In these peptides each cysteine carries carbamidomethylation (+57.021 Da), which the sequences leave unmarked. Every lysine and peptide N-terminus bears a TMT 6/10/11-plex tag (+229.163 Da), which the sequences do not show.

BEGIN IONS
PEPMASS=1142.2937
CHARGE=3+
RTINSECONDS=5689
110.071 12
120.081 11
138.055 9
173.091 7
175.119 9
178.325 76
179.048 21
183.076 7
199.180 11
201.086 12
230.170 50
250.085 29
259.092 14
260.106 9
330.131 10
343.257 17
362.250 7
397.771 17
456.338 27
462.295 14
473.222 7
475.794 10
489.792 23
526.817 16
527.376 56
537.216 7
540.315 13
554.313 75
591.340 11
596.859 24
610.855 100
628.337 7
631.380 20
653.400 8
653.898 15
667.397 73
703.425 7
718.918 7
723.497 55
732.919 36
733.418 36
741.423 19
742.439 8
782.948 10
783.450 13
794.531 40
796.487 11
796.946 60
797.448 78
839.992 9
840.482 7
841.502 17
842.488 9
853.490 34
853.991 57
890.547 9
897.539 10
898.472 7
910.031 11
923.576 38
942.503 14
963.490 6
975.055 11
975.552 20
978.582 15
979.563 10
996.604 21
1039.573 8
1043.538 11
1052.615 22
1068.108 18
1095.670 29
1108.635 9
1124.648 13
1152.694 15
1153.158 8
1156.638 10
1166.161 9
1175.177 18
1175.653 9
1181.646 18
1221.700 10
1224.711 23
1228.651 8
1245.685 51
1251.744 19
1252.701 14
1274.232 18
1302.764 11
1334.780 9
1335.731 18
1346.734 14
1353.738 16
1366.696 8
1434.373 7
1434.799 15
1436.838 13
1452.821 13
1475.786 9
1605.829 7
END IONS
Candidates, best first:
* LIAPVAEEEATVPNNKITVVGVGQVGMAC, probability 99%
Modifications: only the fixed ones; Elemental formula: C144[13C]8H256N36[15N]2O46S2; Theoretical neutral mass: 3423.8511 Da; Protein match: L-lactate dehydrogenase B chain (LDHB, P07195)
Peak annotations: 179.048 (y(1)) | 250.085 (y(2)) | 537.216 (y(5)) | 343.257 (b(1)) | 456.338 (b(2)) | 527.376 (b(3)) | 723.497 (b(5)) | 794.531 (b(6)) | 923.576 (b(7)) | 1052.615 (b(8)) | 1181.646 (b(9)) | 1252.701 (b(10)) | 1353.738 (b(11)) | 1452.821 (b(12)) | 1068.108 (b(16)++) | 1124.648 (b(17)++) | 1175.177 (b(18)++) | 1224.711 (b(19)++) | 1274.232 (b(20)++) | 1302.764 (b(21)++) | 1335.731 (b(11)-H2O) | 1434.799 (b(12)-H2O) | 1166.161 (b(18)-H2O++) | 260.106 (internal GMA) | 330.131 (internal AEE) | 796.487 (internal PNNKI) | 897.539 (internal PNNKIT) | 230.170 (whole tag)

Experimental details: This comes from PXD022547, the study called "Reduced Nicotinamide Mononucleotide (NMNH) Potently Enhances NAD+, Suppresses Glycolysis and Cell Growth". The sample was sourced from Homo sapiens. Sample details: material: cultured cells. Protein cleavage by trypsin. Instrument: Orbitrap Fusion Lumos; fragmentation: HCD.